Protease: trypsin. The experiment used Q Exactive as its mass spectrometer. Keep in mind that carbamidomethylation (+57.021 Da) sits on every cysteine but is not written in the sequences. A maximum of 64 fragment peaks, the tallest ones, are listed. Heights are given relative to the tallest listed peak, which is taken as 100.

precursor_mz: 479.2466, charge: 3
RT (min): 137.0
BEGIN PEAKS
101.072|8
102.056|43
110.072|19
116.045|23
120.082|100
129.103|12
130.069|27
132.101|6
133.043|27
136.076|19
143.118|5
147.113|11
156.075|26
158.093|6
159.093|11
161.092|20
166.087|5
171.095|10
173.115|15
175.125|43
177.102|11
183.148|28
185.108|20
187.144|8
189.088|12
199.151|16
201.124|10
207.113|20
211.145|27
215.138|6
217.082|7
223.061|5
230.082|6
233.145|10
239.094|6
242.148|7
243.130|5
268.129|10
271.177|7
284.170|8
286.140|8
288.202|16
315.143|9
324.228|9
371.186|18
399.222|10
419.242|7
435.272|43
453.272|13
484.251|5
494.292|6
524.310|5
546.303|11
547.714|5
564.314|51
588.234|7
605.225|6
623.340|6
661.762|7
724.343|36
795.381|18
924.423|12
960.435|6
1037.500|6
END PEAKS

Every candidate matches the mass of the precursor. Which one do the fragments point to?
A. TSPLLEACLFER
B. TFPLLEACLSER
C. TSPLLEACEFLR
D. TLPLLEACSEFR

C. Matched b and y ions stand at 8 for A, 0 for B, 10 for C and 1 for D.

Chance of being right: 99%
Fragment annotation:
  120.08 imm F
  564.31 y4
  435.27 y3
  102.06 imm E
  724.34 y5
  133.04 imm C(cam)
  161.09 a2
  795.38 y6
  288.20 y2
  453.27 internal PLLE
  924.42 y7
  189.09 b2
  546.30 y4-H2O
  268.13 b3-H2O
  399.22 b4
  324.23 internal PLL
  286.14 b3
  271.18 y2-NH3
  1037.50 y8
  158.09 y1-NH3
  494.29 b5-H2O
  623.34 b6-H2O
  524.31 internal PLLEA